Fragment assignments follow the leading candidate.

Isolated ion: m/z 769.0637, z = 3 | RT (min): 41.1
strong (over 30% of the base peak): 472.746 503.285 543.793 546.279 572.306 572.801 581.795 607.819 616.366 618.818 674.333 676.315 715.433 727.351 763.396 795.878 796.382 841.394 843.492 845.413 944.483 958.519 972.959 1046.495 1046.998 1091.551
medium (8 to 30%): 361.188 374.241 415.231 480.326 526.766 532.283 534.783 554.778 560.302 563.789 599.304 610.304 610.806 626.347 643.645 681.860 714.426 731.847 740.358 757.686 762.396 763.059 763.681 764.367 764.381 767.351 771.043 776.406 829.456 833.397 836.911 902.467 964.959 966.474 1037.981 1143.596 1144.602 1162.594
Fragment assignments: 374.241 = y3, 503.285 = y4, 616.366 = y5, 715.433 = y6, 843.492 = y7, 958.519 = y8, 543.793 = y9++, 1143.596 = y10, 572.306 = y10++, 607.819 = y11++, 796.382 = y14++, 480.326 = b4, 714.426 = b6, 829.456 = b7, 415.231 = b7++, 944.483 = b8, 472.746 = b8++, 1091.551 = b9, 546.279 = b9++, 1162.594 = b10, 581.795 = b10++, 610.304 = b11++, 674.333 = b12++, 731.847 = b13++, 795.878 = b14++, 845.413 = b15++, 966.474 = b17++, 534.783 = y9-H2O++, 563.789 = y10-NH3++, 599.304 = y11-NH3++, 572.801 = b10-H2O++, 836.911 = b15-NH3++, 763.059 = precursor-H2O+++, 763.396 = precursor-NH3+++, 610.806 = b11++ isotope, 1144.602 = y10 isotope
Call: LRPLSFDDFAGQDQVLENLK
Conf.: 0.99
Mods: none
Molecular formula: C103H161N27O33
Precursor mass error: -2.5 ppm
Cleavages seen: 13 of 19
Protein match: Holliday junction branch migration complex subunit RuvB (ruvB, A0A444VUT5)
Protein positions: 23-42
Precursor neutral mass: 2304.169 Da

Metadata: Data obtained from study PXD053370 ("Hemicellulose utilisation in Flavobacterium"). The sample was obtained from Flavobacterium sp. F52. The sample: material: whole cells; medium: minimal A medium with glucose. The digesting enzyme was trypsin. Spectrometer: Orbitrap Fusion.